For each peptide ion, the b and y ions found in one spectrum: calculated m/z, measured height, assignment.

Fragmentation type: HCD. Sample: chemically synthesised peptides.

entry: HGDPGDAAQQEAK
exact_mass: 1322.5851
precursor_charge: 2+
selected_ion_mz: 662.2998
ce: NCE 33
x: [147.113, 195.088, 218.150, 310.115, 325.630, 347.193, 361.149, 425.178, 464.189, 475.251, 489.207, 507.746, 553.729, 579.216, 603.310, 650.253, 674.347, 721.290, 745.384, 849.349, 860.411, 917.432, 977.407, 1014.485, 1106.450, 1129.512, 1177.487, 1186.533]
abundance: [208, 530, 278, 1000, 47, 96, 148, 58, 35, 116, 69, 65, 92, 189, 52, 171, 74, 248, 186, 269, 48, 58, 146, 980, 158, 166, 107, 203]
ion: ["y1", "b2", "y2", "b3", "b7²⁺", "y3", "b8²⁺", "b9²⁺", "b5", "y4", "b10²⁺", "y10²⁺", "b11²⁺", "b6", "y5", "b7", "y6", "b8", "y7", "b9", "y8", "y9", "b10", "y10", "b11", "y11", "b12", "y12"]

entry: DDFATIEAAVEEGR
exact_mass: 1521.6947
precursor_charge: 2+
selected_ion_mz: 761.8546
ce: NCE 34
x: [175.119, 231.061, 232.140, 361.183, 378.130, 430.709, 449.167, 487.251, 490.226, 550.214, 589.294, 660.331, 663.298, 731.368, 792.341, 860.411, 863.378, 934.415, 973.495, 1074.543, 1145.580, 1292.648]
abundance: [87, 304, 254, 218, 627, 3, 209, 3, 278, 152, 269, 385, 17, 559, 13, 1000, 11, 6, 496, 577, 219, 15]
ion: ["y1", "b2", "y2", "y3", "b3", "y8²⁺", "b4", "y9²⁺", "y4", "b5", "y5", "y6", "b6", "y7", "b7", "y8", "b8", "b9", "y9", "y10", "y11", "y12"]

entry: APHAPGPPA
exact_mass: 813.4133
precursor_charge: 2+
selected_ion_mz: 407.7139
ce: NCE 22
x: [169.097, 187.108, 237.627, 266.137, 284.160, 306.156, 314.664, 323.669, 341.182, 363.190, 372.195, 377.193, 438.235, 474.246, 509.272, 531.267, 628.320, 646.331, 743.383]
abundance: [11, 646, 7, 13, 213, 62, 1000, 10, 33, 503, 57, 172, 158, 40, 34, 517, 614, 21, 25]
ion: ["b2", "y2", "b5²⁺", "b6²⁺", "y3", "b3", "b7²⁺", "y7²⁺", "y4", "b8²⁺", "y8²⁺", "b4", "y5", "b5", "y6", "b6", "b7", "y7", "y8"]

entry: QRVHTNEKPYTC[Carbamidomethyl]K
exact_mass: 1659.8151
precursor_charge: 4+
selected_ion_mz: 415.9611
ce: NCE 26
x: [147.113, 261.151, 285.167, 307.143, 311.675, 331.846, 334.657, 364.197, 368.696, 380.850, 384.235, 408.191, 418.551, 426.536, 433.217, 463.226, 497.265, 505.577, 520.247, 521.294, 570.771, 571.254, 668.307, 865.427]
abundance: [93, 461, 73, 149, 172, 75, 1000, 164, 165, 150, 120, 346, 81, 80, 304, 107, 264, 271, 275, 241, 568, 544, 674, 55]
ion: ["y1", "b4²⁺", "b2", "y2", "b5²⁺", "b8³⁺", "y5²⁺", "b9³⁺", "b6²⁺", "y9³⁺", "b3", "y3", "b10³⁺", "y10³⁺", "b7²⁺", "y7²⁺", "b8²⁺", "b12³⁺", "y8²⁺", "b4", "y9²⁺", "y4", "y5", "b7"]

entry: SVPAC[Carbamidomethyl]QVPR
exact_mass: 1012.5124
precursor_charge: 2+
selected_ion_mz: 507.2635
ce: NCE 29
x: [175.119, 187.108, 272.172, 284.160, 330.168, 365.687, 371.240, 414.213, 463.747, 499.299, 659.329, 730.366, 827.419]
abundance: [7, 47, 34, 1, 20, 5, 15, 1000, 2, 32, 115, 90, 250]
ion: ["y1", "b2", "y2", "b3", "y5²⁺", "y6²⁺", "y3", "y7²⁺", "y8²⁺", "y4", "y5", "y6", "y7"]